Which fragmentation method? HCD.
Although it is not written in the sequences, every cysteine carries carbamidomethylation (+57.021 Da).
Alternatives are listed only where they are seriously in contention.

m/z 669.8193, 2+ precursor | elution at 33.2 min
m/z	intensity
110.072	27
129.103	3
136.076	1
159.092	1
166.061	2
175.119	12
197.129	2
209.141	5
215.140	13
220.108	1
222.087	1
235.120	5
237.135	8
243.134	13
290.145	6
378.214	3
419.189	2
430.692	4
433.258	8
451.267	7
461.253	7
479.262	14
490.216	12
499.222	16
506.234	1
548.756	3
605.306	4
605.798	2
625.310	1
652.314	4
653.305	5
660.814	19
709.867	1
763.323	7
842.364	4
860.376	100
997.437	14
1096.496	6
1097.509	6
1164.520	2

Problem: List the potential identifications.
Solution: EIVHPSQEEDR
ID confidence: 99%
Lower-ranked matches: n/a

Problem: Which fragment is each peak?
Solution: 110.072 immonium H, 175.119 y1, 209.141 internal-VH-CO, 215.140 a2, 235.120 internal-HP, 237.135 internal-VH, 243.134 b2, 290.145 y2, 419.189 y3, 430.692 y7++, 451.267 a4, 461.253 b4-H2O, 479.262 b4, 490.216 y8-H2O++, 499.222 y8++, 548.756 y9++, 660.814 prec-H2O++, 763.323 y6, 842.364 y7-H2O, 860.376 y7, 997.437 y8, 1096.496 y9, 1164.520 b10